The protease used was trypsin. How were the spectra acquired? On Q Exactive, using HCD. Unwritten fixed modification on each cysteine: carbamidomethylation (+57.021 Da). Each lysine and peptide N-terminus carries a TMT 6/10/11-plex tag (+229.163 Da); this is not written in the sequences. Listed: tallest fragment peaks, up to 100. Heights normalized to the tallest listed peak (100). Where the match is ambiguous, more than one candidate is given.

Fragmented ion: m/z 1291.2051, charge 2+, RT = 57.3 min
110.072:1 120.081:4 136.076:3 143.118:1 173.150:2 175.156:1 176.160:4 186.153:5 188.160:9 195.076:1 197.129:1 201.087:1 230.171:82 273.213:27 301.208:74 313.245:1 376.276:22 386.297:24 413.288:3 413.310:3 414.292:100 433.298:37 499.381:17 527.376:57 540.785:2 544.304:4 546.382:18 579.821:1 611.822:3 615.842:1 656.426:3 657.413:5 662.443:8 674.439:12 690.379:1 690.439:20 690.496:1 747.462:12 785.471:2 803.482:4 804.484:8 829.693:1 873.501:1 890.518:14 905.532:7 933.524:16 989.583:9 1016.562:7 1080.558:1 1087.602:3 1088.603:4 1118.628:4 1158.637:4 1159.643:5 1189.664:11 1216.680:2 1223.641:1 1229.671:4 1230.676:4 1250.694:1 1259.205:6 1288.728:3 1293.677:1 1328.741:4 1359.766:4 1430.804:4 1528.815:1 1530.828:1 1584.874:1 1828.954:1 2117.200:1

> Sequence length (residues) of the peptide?
21 amino acid residues.

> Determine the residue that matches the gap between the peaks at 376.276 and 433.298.
A residue mass of 57.021, that of glycine (G), matches the observed gap of 57.022.

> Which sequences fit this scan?
#1 ALIYGGEM[Oxidation]AAAVAEVSEQLGK: secure, 99%

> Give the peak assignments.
{"414.292": "b2", "230.171": "whole tag", "301.208": "b1", "527.376": "b3", "433.298": "y2", "273.213": "a1", "386.297": "a2", "376.276": "y1", "690.439": "b4", "546.382": "y3", "499.381": "a3", "933.524": "b7", "890.518": "y6", "674.439": "y4", "747.462": "b5", "1189.664": "y9", "989.583": "y7", "804.484": "b6", "662.443": "a4", "1016.562": "b8-CH4SO", "905.532": "a7", "1259.205": "p-CH4SO 2+", "1159.643": "b10-CH4SO iso1", "657.413": "y4-NH3", "803.482": "y5", "1118.628": "y8", "1230.676": "b11-CH4SO iso1", "1229.671": "b11-CH4SO", "1430.804": "y12", "1328.741": "b12-CH4SO", "1158.637": "b10-CH4SO", "1088.603": "b9-CH4SO iso1", "1359.766": "y11", "1087.602": "b9-CH4SO", "1288.728": "y10", "136.076": "Imm-Y", "656.426": "y4-H2O", "785.471": "y5-H2O", "1528.815": "b14-CH4SO", "1080.558": "b8", "1584.874": "y14-CH4SO", "201.087": "int. AE", "1293.677": "b11"}

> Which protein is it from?
Long-chain fatty acid transport protein 1 (Slc27a1, Q60714), residues 178 to 198.